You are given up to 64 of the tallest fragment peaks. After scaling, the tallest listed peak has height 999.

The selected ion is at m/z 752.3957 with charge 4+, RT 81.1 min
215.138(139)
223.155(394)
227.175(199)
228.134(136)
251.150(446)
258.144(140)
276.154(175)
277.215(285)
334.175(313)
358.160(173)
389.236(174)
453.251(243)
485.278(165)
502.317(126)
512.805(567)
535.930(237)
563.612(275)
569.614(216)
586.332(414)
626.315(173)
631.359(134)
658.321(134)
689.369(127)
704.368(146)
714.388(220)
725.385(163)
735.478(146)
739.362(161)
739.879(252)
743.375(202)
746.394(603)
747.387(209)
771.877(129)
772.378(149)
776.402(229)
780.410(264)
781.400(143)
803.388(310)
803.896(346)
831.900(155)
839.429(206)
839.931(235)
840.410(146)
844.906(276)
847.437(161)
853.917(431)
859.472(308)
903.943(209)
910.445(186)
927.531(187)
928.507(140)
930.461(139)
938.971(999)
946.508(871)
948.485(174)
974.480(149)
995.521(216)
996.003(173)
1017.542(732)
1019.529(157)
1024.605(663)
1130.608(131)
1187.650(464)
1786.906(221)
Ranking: {"HIGPGDKDQREMLQTLGLASIDELIEK": "99%"}
Elemental formula: C129H216N36O44S; Bond coverage: 14 of 26; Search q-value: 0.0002; From protein: Glycine dehydrogenase (decarboxylating), mitochondrial (GLDC, P23378); Residues: 67-93; Taxon: Homo sapiens; Observed mass: 3005.554 Da
Fragment assignments:
mz,ion
215.138,int. TL
223.155,a2
227.175,int. LI
251.150,b2
258.144,y2-18
276.154,y2
358.160,int. IDE
389.236,y3
502.317,y4
535.930,b14(3+)
569.614,b15(3+)
626.315,b17(3+)
631.359,y5
739.362,b13(2+)
746.394,y6
803.388,b14(2+)
803.896,b14(2+) isotope
844.906,b15-18(2+)
853.917,b15(2+)
859.472,y7
910.445,b16(2+)
928.507,y8-18
938.971,b17(2+)
946.508,y8
995.521,b18(2+)
1017.542,y9
1130.608,y10
1187.650,y11

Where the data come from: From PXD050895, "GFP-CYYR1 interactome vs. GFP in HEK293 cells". Source species: Homo sapiens. Experimental condition: strain: HEK293; material: cell lysate; extract: GFP-Trap affinity pull-down. The digesting enzyme was trypsin. The fragmentation method was HCD, and the measurements were made on Q Exactive HF-X.